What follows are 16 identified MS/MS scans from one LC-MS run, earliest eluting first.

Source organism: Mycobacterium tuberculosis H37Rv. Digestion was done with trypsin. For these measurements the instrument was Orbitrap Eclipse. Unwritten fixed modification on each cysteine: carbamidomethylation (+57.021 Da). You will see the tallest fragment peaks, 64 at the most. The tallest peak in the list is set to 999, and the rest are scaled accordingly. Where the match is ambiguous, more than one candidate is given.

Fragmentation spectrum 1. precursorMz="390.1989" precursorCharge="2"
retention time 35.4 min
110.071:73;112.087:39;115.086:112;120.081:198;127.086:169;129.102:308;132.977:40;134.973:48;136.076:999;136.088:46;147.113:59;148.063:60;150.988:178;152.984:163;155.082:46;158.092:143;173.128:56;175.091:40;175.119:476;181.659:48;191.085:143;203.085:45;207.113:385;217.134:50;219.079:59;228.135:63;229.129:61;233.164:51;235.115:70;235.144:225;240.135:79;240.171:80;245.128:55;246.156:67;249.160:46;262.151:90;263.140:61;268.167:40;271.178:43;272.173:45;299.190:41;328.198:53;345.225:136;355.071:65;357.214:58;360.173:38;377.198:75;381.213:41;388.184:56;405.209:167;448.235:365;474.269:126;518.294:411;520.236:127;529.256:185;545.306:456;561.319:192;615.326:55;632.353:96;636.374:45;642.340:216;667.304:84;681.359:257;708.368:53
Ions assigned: 175.119 y1 +R, 246.156 y2 +A, 377.198 y3 +M, 448.235 y4 +A, 561.319 y5 +I, 632.353 y6 +A, 219.079 b2 +M[+15.9949]A, 158.092 y1-NH3, 229.129 y2-NH3, 360.173 y3-NH3, 615.326 y6-NH3, 155.082 b2-CH4SO, 268.167 b3-CH4SO, 191.085 a2, 112.087 imm. R-NH3
Likeliest peptide: M[+15.9949]AIAMAR [99%]
Theoretical neutral mass: 778.3830 Da; Backbone bonds with an ion: 6 of 6; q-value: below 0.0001; Protein's organism: Mycobacterium tuberculosis

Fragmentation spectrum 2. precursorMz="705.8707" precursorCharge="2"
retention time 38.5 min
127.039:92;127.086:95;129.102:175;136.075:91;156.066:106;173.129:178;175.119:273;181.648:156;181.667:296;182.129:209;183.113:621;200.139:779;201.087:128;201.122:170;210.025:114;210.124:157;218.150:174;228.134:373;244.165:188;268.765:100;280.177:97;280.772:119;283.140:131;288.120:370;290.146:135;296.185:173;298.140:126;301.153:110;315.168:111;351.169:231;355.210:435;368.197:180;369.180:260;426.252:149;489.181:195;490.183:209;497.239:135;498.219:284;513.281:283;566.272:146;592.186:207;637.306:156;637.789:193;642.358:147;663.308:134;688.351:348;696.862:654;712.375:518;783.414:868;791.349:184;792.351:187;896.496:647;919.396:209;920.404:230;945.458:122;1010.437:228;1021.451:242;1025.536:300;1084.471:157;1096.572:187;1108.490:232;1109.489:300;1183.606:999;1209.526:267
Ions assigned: 218.150 y2 +AK, 355.210 y3 +H, 426.252 y4 +A, 513.281 y5 +S, 712.375 y7 +AQ, 783.414 y8 +A, 896.496 y9 +I, 1025.536 y10 +E, 1096.572 y11 +A, 1183.606 y12 +S, 228.134 b2 +QV, 315.168 b3 +S, 129.102 y1-H2O, 201.122 y2-NH3, 210.124 b2-H2O, 298.140 b3-NH3, 368.197 b4-H2O, 369.180 b4-NH3, 497.239 b5-H2O, 498.219 b5-NH3, 200.139 a2, 696.862 precursor-H2O++, 201.087 int(AE), 288.120 int(SAE)
Likeliest peptide: QVSAEIAAQSAHAK [99%]
Theoretical neutral mass: 1409.7263 Da; Backbone bonds with an ion: 10 of 13; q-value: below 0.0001; Protein's organism: Mycobacterium tuberculosis

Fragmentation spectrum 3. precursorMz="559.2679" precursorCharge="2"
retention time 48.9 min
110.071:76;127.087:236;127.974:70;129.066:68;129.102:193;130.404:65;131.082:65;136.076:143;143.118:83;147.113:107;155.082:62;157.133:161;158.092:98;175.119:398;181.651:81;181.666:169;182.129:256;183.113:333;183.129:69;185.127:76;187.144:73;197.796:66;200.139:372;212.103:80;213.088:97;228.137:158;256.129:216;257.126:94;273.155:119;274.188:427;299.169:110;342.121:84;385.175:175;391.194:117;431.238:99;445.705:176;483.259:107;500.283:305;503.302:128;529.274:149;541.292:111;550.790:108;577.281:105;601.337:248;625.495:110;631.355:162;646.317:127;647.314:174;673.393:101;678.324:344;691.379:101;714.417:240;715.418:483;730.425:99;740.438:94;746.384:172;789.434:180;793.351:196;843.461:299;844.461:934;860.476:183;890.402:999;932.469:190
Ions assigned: 175.119 y1 +R, 391.194 y3 +SE, 577.281 y4 +W, 678.324 y5 +T, 793.351 y6 +D, 890.402 y7 +P, 445.705 y7++, 228.137 b2 +QV, 158.092 y1-NH3, 200.139 a2
Likeliest peptide: QVPDTWSER [99%]
Theoretical neutral mass: 1116.5200 Da; Backbone bonds with an ion: 6 of 8; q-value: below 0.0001; Protein's organism: Mycobacterium tuberculosis
Another precursor seems to contribute: SAPPKPAEAPVSLQQR/3 at m/z 559.31, with 256.129 b3, 431.238 y3, 631.355 y5, 730.425 y6

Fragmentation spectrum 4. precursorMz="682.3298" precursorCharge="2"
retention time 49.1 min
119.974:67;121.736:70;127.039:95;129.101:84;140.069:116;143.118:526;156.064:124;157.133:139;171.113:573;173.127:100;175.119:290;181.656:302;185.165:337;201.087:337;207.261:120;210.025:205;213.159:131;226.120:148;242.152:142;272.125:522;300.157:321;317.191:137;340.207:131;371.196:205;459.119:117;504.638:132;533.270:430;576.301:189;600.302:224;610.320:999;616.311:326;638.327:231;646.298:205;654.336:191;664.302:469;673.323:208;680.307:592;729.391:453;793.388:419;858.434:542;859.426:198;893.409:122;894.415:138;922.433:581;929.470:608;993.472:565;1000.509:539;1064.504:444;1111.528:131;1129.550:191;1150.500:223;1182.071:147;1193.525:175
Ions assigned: 175.119 y1 +R, 317.191 y3 +AA, 533.270 y5 +SE, 680.307 y6 +M[+15.9949], 793.388 y7 +L, 922.433 y8 +E, 993.472 y9 +A, 1064.504 y10 +A, 171.113 b2 +VA, 300.157 b3 +E, 371.196 b4 +A, 616.311 y6-CH4SO, 729.391 y7-CH4SO, 858.434 y8-CH4SO, 929.470 y9-CH4SO, 1000.509 y10-CH4SO, 1129.550 y11-CH4SO, 143.118 a2, 673.323 precursor-H2O++, 272.125 int(AEA)
Likeliest peptide: VAEAAELM[+15.9949]SEAAR [99%]
Theoretical neutral mass: 1362.6449 Da; Backbone bonds with an ion: 9 of 12; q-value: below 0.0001; Protein's organism: Mycobacterium tuberculosis

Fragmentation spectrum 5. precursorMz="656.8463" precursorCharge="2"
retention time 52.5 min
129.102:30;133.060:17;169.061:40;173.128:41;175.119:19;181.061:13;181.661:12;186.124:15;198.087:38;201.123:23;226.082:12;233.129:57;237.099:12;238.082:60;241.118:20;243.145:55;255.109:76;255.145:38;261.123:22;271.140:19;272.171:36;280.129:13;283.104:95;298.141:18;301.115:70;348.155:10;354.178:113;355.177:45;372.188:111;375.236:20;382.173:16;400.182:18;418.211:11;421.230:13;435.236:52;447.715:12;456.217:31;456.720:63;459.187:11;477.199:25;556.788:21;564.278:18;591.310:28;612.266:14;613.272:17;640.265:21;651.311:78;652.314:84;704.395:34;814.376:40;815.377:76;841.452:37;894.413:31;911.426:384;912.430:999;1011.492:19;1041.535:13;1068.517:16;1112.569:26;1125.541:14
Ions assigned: 175.119 y1 +R, 375.236 y3 +VT, 591.310 y5 +TD, 704.395 y6 +L, 841.452 y7 +H, 421.230 y7++, 1041.535 y9 +EA, 1112.569 y10 +A, 556.788 y10++, 201.123 b2 +SI, 173.128 a2
Likeliest peptide: SIAEAHLTDVTR [90%]
Theoretical neutral mass: 1311.6783 Da; Backbone bonds with an ion: 7 of 11; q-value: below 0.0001; Protein's organism: Mycobacterium tuberculosis
Another precursor seems to contribute: EGGGVPYSEYPR/2 at m/z 655.80, with 272.171 y2, 301.115 b4, 400.182 b5, 435.236 y3, 564.278 y4, 651.311 y5, 814.376 y6, 911.426 y7

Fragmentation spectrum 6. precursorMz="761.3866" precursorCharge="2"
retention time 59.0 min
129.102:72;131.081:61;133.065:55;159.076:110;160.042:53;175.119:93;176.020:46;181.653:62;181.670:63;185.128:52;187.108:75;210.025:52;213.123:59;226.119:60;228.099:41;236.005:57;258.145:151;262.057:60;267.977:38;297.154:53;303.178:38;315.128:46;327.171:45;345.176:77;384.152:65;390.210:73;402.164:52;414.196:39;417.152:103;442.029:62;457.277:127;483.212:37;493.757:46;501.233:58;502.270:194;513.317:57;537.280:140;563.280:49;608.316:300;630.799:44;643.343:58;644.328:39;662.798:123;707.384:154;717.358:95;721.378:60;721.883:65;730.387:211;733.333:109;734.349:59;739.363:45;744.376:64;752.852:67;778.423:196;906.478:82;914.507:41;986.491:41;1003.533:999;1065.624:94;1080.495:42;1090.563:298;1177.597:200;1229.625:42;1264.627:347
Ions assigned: 175.119 y1 +R, 303.178 y3 +GA, 390.210 y4 +S, 537.280 y5 +F, 608.316 y6 +A, 707.384 y7 +V, 778.423 y8 +A, 906.478 y9 +Q, 1003.533 y10 +P, 502.270 y10++, 1090.563 y11 +S, 1177.597 y12 +S, 1264.627 y13 +S, 159.076 b2 +SA, 258.145 b3 +V, 345.176 b4 +S, 493.757 y10-NH3++, 414.196 b5-H2O, 501.233 b6-H2O, 131.081 a2, 187.108 int(VS), 226.119 int(PQ), 297.154 int(PQA)
Likeliest peptide: SAVSSSPQAVAFSGAR [99%]
Theoretical neutral mass: 1520.7583 Da; Backbone bonds with an ion: 13 of 15; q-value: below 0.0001; Protein's organism: Mycobacterium tuberculosis

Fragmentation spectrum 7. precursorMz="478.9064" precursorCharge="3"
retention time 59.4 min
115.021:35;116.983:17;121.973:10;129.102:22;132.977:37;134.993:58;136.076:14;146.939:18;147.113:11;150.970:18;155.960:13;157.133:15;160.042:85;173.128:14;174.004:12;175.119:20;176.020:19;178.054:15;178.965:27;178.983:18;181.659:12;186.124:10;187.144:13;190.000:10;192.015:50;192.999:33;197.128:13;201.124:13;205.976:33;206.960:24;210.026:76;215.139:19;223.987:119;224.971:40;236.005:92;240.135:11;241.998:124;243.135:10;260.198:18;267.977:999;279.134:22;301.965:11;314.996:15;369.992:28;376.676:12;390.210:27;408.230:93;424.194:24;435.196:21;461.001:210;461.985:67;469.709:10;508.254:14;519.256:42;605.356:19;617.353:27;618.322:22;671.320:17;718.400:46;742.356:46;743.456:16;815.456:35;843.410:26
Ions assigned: 175.119 y1 +R, 390.210 y4 +ASG, 519.256 y5 +E, 618.322 y6 +V, 243.135 b2 +IE, 215.139 a2
Likeliest peptide: IEKEWMVEASGR [90%]
Theoretical neutral mass: 1433.6973 Da; Backbone bonds with an ion: 5 of 11; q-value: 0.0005; Protein's organism: Mycobacterium tuberculosis

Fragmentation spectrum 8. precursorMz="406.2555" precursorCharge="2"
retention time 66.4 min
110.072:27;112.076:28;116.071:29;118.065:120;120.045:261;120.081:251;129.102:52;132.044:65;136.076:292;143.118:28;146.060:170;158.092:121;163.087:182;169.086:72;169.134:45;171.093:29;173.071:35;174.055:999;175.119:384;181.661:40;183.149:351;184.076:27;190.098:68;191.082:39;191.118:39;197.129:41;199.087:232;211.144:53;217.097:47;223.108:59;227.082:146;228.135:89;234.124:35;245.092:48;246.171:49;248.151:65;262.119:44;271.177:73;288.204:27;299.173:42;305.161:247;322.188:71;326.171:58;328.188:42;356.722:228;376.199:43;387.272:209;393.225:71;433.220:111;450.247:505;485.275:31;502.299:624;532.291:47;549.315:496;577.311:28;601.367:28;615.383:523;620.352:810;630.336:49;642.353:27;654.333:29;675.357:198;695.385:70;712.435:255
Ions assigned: 175.119 y1 +R, 288.204 y2 +L, 387.272 y3 +V, 502.299 y4 +D, 615.383 y5 +I, 712.435 y6 +P, 356.722 y6++, 197.129 b2 +VP, 158.092 y1-NH3, 271.177 y2-NH3, 485.275 y4-NH3, 169.134 a2, 326.171 int(PID), 328.188 int(IDV)
Likeliest peptide: VPIDVLR [99%]
Theoretical neutral mass: 810.4963 Da; Backbone bonds with an ion: 6 of 6; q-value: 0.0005; Protein's organism: Mycobacterium tuberculosis

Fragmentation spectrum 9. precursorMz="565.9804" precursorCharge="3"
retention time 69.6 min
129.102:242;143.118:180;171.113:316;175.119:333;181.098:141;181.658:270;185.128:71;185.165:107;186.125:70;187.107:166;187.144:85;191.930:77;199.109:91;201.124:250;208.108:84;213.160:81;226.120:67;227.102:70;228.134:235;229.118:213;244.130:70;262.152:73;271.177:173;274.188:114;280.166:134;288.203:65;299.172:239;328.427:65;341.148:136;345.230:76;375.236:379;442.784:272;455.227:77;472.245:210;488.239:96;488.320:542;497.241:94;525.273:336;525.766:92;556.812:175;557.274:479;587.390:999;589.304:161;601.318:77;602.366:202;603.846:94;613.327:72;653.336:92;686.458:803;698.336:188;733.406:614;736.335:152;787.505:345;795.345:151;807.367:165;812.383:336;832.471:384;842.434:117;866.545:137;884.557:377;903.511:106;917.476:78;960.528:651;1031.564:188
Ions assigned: 175.119 y1 +R, 274.188 y2 +V, 375.236 y3 +T, 488.320 y4 +L, 587.390 y5 +V, 686.458 y6 +V, 787.505 y7 +T, 884.557 y8 +P, 442.784 y8++, 229.118 b2 +VE, 472.245 b4 +KD, 698.336 b6 +PE, 812.383 b7 +N, 866.545 y8-H2O, 603.846 y11-H2O++, 201.124 a2, 171.113 int(PT-CO), 181.098 int(PT-H2O), 185.165 int(VL-CO), 199.109 int(PT), 213.160 int(VL), 227.102 int(PE), 244.130 int(KD), 341.148 int(PEN)
Likeliest peptide: VEKDPENPTVVLTVR [99%]
Theoretical neutral mass: 1694.9203 Da; Backbone bonds with an ion: 11 of 14; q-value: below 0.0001; Protein's organism: Mycobacterium tuberculosis

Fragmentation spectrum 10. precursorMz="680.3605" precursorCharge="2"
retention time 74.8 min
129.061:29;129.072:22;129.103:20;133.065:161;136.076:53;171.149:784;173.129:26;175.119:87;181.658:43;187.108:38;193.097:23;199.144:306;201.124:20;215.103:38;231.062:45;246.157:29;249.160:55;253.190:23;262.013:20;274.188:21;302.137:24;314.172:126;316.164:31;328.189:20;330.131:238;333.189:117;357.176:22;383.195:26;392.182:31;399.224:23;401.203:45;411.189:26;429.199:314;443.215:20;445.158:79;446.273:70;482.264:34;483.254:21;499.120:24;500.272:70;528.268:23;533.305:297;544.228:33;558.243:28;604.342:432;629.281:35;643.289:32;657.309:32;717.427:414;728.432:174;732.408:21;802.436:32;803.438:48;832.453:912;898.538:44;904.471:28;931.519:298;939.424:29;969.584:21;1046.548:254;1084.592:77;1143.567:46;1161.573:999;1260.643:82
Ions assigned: 175.119 y1 +R, 246.157 y2 +A, 333.189 y3 +S, 446.273 y4 +I, 533.305 y5 +S, 604.342 y6 +A, 717.427 y7 +L, 832.453 y8 +D, 931.519 y9 +V, 1046.548 y10 +D, 1161.573 y11 +D, 1260.643 y12 +V, 199.144 b2 +VV, 314.172 b3 +D, 429.199 b4 +D, 528.268 b5 +V, 643.289 b6 +D, 316.164 y3-NH3, 1143.567 y11-H2O, 411.189 b4-H2O, 171.149 a2, 401.203 a4, 500.272 a5, 173.129 int(SI-CO), 187.108 int(VD-CO), 201.124 int(SI), 215.103 int(VD), 231.062 int(DD), 328.189 int(VDL), 330.131 int(VDD), 399.224 int(VDLA), 443.215 int(DVDL), 445.158 int(DDVD)
Likeliest peptide: VVDDVDLASISAR [99%]
Theoretical neutral mass: 1358.7042 Da; Backbone bonds with an ion: 12 of 12; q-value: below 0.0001; Protein's organism: Mycobacterium tuberculosis

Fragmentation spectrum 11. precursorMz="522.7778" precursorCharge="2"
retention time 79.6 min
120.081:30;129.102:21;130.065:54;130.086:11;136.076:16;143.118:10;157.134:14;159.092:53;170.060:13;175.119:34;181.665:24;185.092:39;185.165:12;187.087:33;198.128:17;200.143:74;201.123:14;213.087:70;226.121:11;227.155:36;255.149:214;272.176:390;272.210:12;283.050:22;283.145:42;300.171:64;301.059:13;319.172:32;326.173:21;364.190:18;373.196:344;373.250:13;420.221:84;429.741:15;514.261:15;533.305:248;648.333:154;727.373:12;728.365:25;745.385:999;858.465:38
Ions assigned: 175.119 y1 +R, 319.172 y3 +SG, 420.221 y4 +T, 533.305 y5 +L, 648.333 y6 +D, 745.385 y7 +P, 373.196 y7++, 858.465 y8 +L, 429.741 y8++, 300.171 b2 +WL, 727.373 y7-H2O, 728.365 y7-NH3, 364.190 y7-H2O++, 272.176 a2, 514.261 precursor-NH3++, 185.092 int(PD-CO), 213.087 int(PD), 326.173 int(LPD), 159.092 imm. W
Likeliest peptide: WLPDLTSGR [99%]
Theoretical neutral mass: 1043.5400 Da; Backbone bonds with an ion: 7 of 8; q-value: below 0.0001; Protein's organism: Mycobacterium tuberculosis

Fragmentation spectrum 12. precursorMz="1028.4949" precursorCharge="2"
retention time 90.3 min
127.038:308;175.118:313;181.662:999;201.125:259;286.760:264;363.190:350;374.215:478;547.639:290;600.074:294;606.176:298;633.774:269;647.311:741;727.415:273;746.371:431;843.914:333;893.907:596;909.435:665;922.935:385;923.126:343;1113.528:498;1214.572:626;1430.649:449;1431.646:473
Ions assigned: 175.118 y1 +R, 374.215 y3 +AQ, 647.311 y6 +SAD, 746.371 y7 +V, 909.435 y8 +Y, 1113.528 y10 +GF, 1214.572 y11 +T, 1430.649 y13 +TD, 893.907 y17++, 1431.646 y13 isotope
Likeliest peptide: VLGPAGMTDTGFYVSADAQR [90%]
Theoretical neutral mass: 2054.9731 Da; Backbone bonds with an ion: 9 of 19; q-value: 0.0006; Protein's organism: Mycobacterium tuberculosis

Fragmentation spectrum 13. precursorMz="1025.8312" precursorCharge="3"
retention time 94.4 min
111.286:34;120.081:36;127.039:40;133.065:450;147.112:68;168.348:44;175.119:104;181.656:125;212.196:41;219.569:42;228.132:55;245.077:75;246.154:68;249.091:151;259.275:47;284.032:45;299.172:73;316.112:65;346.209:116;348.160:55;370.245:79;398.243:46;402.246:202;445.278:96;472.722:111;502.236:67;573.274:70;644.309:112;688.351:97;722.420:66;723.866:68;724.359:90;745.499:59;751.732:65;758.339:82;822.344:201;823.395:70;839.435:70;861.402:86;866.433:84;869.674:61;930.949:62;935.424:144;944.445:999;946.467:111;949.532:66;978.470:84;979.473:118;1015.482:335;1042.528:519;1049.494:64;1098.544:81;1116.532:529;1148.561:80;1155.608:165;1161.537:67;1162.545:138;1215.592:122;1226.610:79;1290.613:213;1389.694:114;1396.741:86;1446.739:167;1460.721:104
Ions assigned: 175.119 y1 +R, 246.154 y2 +A, 402.246 y4 +GV, 944.445 y9, 472.722 y9++, 1015.482 y10 +A, 1116.532 y11 +T, 1215.592 y12 +V, 299.172 b4, 398.243 b5 +V, 979.473 b11, 688.351 b15++, 1446.739 b16 +A, 723.866 b16++, 866.433 b19++ +VAD, 930.949 b20++ +E, 370.245 a5, 316.112 int(ADE)
Likeliest peptide: AGLGVAMGNAHPDALAVADEVTAPNSEDGVAR [90%]
Theoretical neutral mass: 3074.4727 Da; Backbone bonds with an ion: 13 of 31; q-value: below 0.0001; Protein's organism: Mycobacterium tuberculosis

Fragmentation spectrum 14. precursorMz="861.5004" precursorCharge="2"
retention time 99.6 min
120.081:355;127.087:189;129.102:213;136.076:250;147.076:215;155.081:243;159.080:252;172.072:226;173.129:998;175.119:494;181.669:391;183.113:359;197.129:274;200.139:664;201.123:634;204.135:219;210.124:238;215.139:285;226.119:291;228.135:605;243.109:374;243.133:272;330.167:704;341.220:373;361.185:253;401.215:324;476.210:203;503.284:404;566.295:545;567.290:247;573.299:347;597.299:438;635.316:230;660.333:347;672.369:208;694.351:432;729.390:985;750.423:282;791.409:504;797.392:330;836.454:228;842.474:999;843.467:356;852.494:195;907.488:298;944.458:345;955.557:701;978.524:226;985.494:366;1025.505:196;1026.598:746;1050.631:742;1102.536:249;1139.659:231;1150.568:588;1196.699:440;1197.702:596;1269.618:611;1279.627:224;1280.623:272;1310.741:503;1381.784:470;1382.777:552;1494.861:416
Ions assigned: 175.119 y1 +R, 401.215 y3 +PE, 573.299 y5 +TA, 672.369 y6 +V, 729.390 y7 +G, 842.474 y8 +I, 955.557 y9 +I, 1026.598 y10 +A, 1196.699 y12 +GL, 1310.741 y13 +N, 1381.784 y14 +A, 1494.861 y15 +I, 228.135 b2 +QV, 341.220 b3 +I, 1050.631 b11, 210.124 b2-H2O, 566.295 b6-NH3, 200.139 a2, 852.494 precursor-H2O++, 172.072 int(NG), 173.129 int(VT-CO), 183.113 int(VT-H2O), 201.123 int(VT), 243.109 int(ANG), 1197.702 y12 isotope, 1382.777 y14 isotope
Likeliest peptide: QVIANGLAIIGVTAPER [99%]
Theoretical neutral mass: 1720.9836 Da; Backbone bonds with an ion: 12 of 16; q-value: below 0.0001; Protein's organism: Mycobacterium tuberculosis

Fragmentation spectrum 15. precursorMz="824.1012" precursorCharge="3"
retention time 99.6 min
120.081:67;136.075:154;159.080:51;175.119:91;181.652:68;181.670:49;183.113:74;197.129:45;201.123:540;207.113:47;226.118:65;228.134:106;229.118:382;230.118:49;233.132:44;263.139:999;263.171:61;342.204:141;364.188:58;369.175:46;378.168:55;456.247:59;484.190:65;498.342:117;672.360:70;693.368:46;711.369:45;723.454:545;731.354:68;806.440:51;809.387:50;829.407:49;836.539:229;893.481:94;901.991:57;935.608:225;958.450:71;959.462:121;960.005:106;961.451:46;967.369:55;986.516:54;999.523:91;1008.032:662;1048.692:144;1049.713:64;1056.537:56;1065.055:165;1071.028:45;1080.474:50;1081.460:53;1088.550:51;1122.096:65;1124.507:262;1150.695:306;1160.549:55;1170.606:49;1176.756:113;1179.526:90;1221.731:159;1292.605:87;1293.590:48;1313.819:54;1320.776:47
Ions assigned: 175.119 y1 +R, 498.342 y4 +PIL, 723.454 y6 +PQ, 836.539 y7 +L, 935.608 y8 +V, 1048.692 y9 +I, 1176.756 y10 +Q, 1313.819 y11 +H, 901.991 y15++, 1008.032 y17++ +PD, 1065.055 y18++ +N, 229.118 b2 +DL, 342.204 b3 +L, 456.247 b4 +N, 893.481 y15-NH3++, 999.523 y17-NH3++, 1056.537 y18-NH3++, 201.123 a2, 226.118 int(PQ), 228.134 int(LN)
Likeliest peptide: DLLNPDQNSCHQIVLPQPILR [99%]
Theoretical neutral mass: 2469.2798 Da; Backbone bonds with an ion: 12 of 20; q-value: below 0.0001; Protein's organism: Mycobacterium tuberculosis

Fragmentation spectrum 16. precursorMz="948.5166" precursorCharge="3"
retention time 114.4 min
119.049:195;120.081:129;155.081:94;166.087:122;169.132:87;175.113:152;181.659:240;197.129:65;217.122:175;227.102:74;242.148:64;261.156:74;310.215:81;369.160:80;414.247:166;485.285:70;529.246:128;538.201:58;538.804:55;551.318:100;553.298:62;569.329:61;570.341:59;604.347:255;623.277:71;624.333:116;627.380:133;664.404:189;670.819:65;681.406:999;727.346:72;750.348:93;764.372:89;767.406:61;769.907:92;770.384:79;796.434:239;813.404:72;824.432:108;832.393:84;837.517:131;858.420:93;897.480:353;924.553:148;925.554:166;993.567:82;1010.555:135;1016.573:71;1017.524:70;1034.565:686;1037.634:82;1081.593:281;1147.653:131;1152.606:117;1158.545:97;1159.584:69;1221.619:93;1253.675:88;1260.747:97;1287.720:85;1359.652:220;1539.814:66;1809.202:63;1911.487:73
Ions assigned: 414.247 y4, 485.285 y5 +A, 681.406 y7 +PV, 796.434 y8 +D, 897.480 y9 +T, 1010.555 y10 +L, 1081.593 y11 +A, 1253.675 y13 +TA, 769.907 y16++ +PGM, 569.329 b6, 993.567 b10, 551.318 b6-H2O, 664.404 b7-H2O, 1287.720 b14-H2O, 242.148 int(VAA), 310.215 int(PVL), 529.246 int(PGMTAA), 553.298 int(PDVVAA)
Likeliest peptide: SATPVLLPDVVAAAPGMTAALTDPVAPAAR [90%]
Theoretical neutral mass: 2842.5263 Da; Backbone bonds with an ion: 11 of 29; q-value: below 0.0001; Protein's organism: Mycobacterium tuberculosis